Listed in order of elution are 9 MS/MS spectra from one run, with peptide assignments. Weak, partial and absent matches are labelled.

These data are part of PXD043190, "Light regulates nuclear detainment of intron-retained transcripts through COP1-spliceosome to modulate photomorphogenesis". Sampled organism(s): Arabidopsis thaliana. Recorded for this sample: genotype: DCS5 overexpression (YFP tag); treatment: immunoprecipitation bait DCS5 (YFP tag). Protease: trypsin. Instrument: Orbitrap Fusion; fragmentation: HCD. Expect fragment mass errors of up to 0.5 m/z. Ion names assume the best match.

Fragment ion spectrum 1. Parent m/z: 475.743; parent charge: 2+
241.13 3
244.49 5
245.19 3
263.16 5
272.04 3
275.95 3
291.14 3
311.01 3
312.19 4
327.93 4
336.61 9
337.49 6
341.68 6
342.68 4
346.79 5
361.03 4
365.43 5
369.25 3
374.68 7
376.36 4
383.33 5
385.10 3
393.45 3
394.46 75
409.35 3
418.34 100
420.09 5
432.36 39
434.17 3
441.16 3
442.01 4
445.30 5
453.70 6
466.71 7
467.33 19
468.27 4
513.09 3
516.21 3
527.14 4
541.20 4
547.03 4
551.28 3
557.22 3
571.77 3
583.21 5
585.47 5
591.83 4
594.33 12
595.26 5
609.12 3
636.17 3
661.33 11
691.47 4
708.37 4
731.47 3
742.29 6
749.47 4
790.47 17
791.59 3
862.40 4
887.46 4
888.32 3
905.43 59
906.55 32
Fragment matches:
418.34	y4 or b5
691.47	b8
Best match: VSGSSDASLK (low)

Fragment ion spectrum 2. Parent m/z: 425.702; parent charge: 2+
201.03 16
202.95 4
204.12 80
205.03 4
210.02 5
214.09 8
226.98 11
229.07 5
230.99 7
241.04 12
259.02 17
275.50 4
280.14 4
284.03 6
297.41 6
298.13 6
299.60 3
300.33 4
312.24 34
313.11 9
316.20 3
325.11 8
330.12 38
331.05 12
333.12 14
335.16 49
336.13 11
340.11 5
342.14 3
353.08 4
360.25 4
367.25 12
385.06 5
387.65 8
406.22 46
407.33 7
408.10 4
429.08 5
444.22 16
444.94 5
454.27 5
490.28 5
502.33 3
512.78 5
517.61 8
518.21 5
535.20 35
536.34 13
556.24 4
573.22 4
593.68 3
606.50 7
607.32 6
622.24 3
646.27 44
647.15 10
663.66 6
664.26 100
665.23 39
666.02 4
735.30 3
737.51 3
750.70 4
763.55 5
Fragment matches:
204.12	y2
298.13	b3-H2O
316.20	b3
333.12	y6++
335.16	y3
406.22	y4
407.33	y4 isotope
518.21	y5-NH3
535.20	y5
536.34	y5 isotope
664.26	y6
665.23	y6 isotope
Best match: SVEEAMGK (high)
Explained intensity: 48%

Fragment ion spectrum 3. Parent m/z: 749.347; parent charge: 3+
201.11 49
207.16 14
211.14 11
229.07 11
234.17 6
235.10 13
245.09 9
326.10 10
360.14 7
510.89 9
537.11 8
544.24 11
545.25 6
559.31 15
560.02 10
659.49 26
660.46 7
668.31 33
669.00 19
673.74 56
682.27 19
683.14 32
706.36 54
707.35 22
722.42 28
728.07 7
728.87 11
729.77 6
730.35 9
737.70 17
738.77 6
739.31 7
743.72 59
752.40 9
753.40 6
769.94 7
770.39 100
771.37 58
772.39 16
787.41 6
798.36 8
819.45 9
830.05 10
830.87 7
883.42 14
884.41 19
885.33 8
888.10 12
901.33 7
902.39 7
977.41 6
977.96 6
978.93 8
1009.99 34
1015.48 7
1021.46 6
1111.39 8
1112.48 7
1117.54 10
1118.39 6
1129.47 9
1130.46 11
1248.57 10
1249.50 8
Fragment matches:
201.11	a2
211.14	b2-H2O
229.07	b2
234.17	y2
326.10	b3-H2O
510.89	y8++
544.24	y4
559.31	y9++
682.27	b12++
706.36	y18+++
737.70	y12++
739.31	b13++
743.72	precursor-H2O+++
752.40	y6-H2O
770.39	y6
771.37	y6 isotope
787.41	b14++
830.05	y14++
883.42	y7
884.41	b8-H2O
902.39	b8
1015.48	b9
1117.54	y9
1118.39	y9 isotope
1129.47	b10
Best match: EVDEDGKEINPHIPEYM[+15.9949]SK (high)
Explained intensity: 51%

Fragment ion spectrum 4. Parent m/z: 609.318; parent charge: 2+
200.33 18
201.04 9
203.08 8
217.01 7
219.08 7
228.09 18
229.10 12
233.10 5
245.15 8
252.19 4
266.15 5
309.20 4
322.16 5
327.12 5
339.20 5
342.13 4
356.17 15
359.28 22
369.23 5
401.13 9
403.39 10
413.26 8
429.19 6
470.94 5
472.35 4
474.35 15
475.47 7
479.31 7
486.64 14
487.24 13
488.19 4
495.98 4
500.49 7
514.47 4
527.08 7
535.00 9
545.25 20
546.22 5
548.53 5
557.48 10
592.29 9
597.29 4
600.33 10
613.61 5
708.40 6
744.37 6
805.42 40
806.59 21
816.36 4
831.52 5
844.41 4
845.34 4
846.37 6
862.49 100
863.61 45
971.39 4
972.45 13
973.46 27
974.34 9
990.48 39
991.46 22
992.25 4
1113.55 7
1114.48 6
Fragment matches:
228.09	b2
339.20	b3-NH3
342.13	y3-NH3
356.17	b3
359.28	y3
403.39	y7++
413.26	b4
474.35	y4
545.25	y5
546.22	y5 isotope
600.33	precursor-H2O++
708.40	y6
744.37	b7
805.42	y7
806.59	y7 isotope
844.41	y8-H2O
845.34	y8-NH3
862.49	y8
863.61	y8 isotope
972.45	y9-H2O
973.46	y9-NH3
974.34	y9-NH3 isotope
990.48	y9
991.46	y9 isotope
Best match: NLQGPYADALR (high)
Explained intensity: 63%

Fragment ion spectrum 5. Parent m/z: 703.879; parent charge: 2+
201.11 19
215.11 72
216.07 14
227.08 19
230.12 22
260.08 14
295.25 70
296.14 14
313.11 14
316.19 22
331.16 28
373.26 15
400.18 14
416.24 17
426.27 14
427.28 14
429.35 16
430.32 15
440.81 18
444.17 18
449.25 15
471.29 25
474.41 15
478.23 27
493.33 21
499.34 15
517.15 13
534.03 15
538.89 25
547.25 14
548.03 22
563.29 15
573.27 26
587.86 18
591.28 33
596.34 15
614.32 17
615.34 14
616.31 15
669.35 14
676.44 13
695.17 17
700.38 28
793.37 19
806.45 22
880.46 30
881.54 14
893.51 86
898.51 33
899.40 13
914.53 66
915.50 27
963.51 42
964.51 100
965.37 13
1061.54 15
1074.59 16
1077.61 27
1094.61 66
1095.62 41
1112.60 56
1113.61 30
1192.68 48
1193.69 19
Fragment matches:
215.11	b2
295.25	y2
316.19	b3
416.24	a4
426.27	b4-H2O
427.28	b4-NH3
444.17	b4
493.33	y4
596.34	b6-H2O
614.32	b6
695.17	precursor-H2O++
793.37	y7
914.53	b9
915.50	b9 isotope
963.51	y9
1074.59	y10-NH3
1094.61	b11-H2O
1095.62	b11-H2O isotope
1112.60	b11
1113.61	b11 isotope
1192.68	y11
1193.69	y11 isotope
Best match: TLTQGLKGDPTYL (high)
Explained intensity: 44%

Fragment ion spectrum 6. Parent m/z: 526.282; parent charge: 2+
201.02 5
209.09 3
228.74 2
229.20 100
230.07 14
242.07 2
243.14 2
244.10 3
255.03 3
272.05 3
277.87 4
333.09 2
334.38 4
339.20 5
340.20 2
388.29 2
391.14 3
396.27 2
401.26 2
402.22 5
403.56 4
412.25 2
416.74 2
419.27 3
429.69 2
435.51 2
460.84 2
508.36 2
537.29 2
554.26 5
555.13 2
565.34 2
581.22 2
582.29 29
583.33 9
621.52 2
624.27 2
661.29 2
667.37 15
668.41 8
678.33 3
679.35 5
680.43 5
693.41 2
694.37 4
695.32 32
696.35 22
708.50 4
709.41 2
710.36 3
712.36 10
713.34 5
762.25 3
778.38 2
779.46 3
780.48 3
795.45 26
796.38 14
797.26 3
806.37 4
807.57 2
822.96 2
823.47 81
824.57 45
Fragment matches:
229.20	y2
244.10	a2
255.03	b2-NH3
272.05	b2
391.14	a3
402.22	b3-NH3
419.27	b3
565.34	b4-NH3
582.29	b4
583.33	b4 isotope
667.37	a5
678.33	b5-NH3
695.32	b5
795.45	a6
806.37	b6-NH3
823.47	b6
824.57	b6 isotope
Best match: DRFYIQPL (low); DRFYLQPL (low)

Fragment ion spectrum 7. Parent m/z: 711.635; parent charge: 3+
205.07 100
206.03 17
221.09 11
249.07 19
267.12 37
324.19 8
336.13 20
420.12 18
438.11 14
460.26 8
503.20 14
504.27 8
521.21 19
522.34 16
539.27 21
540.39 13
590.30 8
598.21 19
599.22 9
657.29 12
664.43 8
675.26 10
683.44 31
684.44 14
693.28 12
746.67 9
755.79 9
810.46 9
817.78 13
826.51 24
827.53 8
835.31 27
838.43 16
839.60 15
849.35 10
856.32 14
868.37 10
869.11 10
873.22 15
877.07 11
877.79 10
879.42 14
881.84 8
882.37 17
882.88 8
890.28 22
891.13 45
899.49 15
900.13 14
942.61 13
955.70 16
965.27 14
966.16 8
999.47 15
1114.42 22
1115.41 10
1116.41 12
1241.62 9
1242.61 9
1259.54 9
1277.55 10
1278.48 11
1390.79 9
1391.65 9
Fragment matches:
205.07	y1
249.07	b2-H2O
267.12	b2
324.19	b3
336.13	y2
438.11	b4
521.21	b5-H2O
539.27	b5
675.26	b7-H2O
693.28	b7
755.79	b13++
849.35	b14++
856.32	b8
899.49	b15++
999.47	y7
1114.42	y8
1115.41	y8 isotope
1116.41	b10-H2O
1259.54	y9-H2O
1277.55	y9
Best match: EHGNTPGYYDGRYWTMW (high)
Explained intensity: 39%

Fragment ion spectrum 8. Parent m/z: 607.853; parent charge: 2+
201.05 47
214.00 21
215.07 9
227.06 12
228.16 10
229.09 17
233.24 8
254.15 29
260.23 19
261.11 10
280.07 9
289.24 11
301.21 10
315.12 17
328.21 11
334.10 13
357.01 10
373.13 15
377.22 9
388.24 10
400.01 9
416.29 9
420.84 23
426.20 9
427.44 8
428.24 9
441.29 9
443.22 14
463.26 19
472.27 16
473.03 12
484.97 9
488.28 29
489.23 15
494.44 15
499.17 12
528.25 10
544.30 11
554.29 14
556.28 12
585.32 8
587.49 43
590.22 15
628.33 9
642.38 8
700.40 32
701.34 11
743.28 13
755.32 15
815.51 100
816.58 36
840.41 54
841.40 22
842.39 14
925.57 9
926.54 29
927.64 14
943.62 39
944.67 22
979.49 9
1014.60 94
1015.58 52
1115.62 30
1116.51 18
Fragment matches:
201.05	b2
254.15	b3-H2O
260.23	y2
472.27	y8++
488.28	y4
587.49	y5
628.33	b6
700.40	y6
701.34	y6 isotope
815.51	y7
816.58	y7 isotope
925.57	y8-H2O
926.54	y8-NH3
927.64	y8-NH3 isotope
943.62	y8
944.67	y8 isotope
1014.60	y9
1015.58	y9 isotope
1115.62	y10
1116.51	y10 isotope
Best match: VTAQDLVDIIK (high)
Explained intensity: 54%

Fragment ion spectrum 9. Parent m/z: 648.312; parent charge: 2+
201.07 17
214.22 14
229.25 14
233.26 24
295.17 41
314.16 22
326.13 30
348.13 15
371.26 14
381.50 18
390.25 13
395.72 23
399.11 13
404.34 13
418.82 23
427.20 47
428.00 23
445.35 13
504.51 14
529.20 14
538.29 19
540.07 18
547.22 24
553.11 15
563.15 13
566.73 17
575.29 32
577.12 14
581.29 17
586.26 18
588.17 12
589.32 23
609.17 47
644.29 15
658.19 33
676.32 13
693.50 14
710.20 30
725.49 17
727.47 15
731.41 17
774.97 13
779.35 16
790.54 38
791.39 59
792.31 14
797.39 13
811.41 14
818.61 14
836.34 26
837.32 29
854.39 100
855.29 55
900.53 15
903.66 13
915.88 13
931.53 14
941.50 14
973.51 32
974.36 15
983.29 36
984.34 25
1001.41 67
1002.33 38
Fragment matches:
295.17	y2
399.11	a4
427.20	b4
586.26	y5
779.35	b8-H2O
797.39	b8
836.34	b9-H2O
854.39	b9
855.29	b9 isotope
1001.41	b10
1002.33	b10 isotope
Best match: TPLDPDASGFIY (high)
Explained intensity: 29%